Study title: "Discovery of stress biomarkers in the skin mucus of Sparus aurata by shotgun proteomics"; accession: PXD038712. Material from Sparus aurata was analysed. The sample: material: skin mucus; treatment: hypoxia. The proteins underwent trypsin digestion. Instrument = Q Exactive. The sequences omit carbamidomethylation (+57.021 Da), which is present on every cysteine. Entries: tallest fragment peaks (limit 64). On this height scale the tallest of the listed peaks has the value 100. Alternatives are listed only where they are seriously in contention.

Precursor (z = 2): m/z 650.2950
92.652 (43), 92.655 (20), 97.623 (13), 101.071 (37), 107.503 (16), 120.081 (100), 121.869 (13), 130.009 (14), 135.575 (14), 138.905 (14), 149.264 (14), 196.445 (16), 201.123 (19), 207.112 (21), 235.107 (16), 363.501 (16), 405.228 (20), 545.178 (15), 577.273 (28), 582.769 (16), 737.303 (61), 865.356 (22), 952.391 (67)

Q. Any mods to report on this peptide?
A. No, nothing to report.

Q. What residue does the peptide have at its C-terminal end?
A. The residue is arginine (R).

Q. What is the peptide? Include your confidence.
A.
1. ISFSQCGDVMR	99%

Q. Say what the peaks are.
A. imm F 120.081, y8 952.391, y6 737.303, imm Q 101.071, y5 577.273, y7 865.356, internal-SF-CO 207.112, y3 405.228, b2 201.123, internal-SF 235.107

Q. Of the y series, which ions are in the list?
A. y3, y5, y6, y7 and y8.

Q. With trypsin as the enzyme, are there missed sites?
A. There are none.